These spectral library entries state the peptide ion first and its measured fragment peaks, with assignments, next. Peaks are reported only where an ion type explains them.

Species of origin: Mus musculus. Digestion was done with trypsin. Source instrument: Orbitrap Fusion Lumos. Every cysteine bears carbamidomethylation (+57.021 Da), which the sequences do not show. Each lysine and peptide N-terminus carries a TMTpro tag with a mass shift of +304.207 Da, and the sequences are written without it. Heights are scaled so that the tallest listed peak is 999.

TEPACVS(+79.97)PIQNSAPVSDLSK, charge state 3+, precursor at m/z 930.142
169.097 = 55 int. PA
169.133 = 309 int. PV-CO
197.128 = 132 int. PV
243.108 = 80 int. QN
284.160 = 60 int. PVS
305.214 = 209 whole tag
329.130 = 93 int. PAC
399.187 = 144 int. PVSD
406.261 = 153 b1
451.319 = 734 y1
525.312 = 62 y7^2
535.304 = 565 b2
538.352 = 628 y2
651.436 = 364 y3
675.399 = 98 a4
703.394 = 696 b4
766.462 = 165 y4
835.426 = 157 a5
853.493 = 594 y5
863.424 = 536 b5
934.494 = 74 a6
952.561 = 51 y6
962.492 = 185 b6
1031.514 = 592 b7-H3PO4
1049.615 = 999 y7
1120.650 = 127 y8
1128.567 = 478 b8-H3PO4
1241.651 = 348 b9-H3PO4
1321.730 = 77 y10
Certainty: confident

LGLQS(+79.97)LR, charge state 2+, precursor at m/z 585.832
158.092 = 211 y1-NH3
175.119 = 999 y1
288.203 = 835 y2
305.214 = 305 whole tag
357.224 = 133 y3-H3PO4
390.303 = 243 a1
418.298 = 494 b1
475.320 = 466 b2
485.283 = 128 y4-H3PO4
560.409 = 223 a3
588.403 = 796 b3
655.388 = 510 y6-H3PO4
716.462 = 263 b4
785.482 = 544 b5-H3PO4
Certainty: confident

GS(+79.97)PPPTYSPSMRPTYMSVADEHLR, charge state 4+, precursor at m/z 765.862
110.071 = 81 imm. H
136.075 = 205 imm. Y
175.119 = 261 y1
181.097 = 76 int. PT-H2O
199.107 = 118 int. PT
305.214 = 198 whole tag
425.262 = 193 y3
431.258 = 908 b2-H3PO4
528.310 = 913 b3-H3PO4
529.235 = 90 b2
554.304 = 516 y4
626.287 = 90 b3
669.330 = 101 y5
740.369 = 285 y6
903.429 = 78 b6-H2O
926.468 = 200 y8
1418.668 = 328 y12
1871.876 = 154 y16-H2O
1889.897 = 999 y16
1958.914 = 102 y17-H2O
1976.927 = 642 y17
2139.990 = 684 y18
2224.020 = 91 y19-NH3
2241.038 = 480 y19
2320.078 = 536 y20-H2O
2338.090 = 940 y20
2435.142 = 75 y21
Certainty: confident

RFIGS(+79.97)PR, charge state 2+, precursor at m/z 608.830
112.087 = 70 imm. R-NH3
175.119 = 398 y1
272.171 = 999 y2
305.214 = 129 whole tag
424.259 = 72 b5-H3PO4^2
461.315 = 74 b1
472.785 = 81 b6-H3PO4^2
693.473 = 74 a3
847.510 = 784 b5-H3PO4
Certainty: probable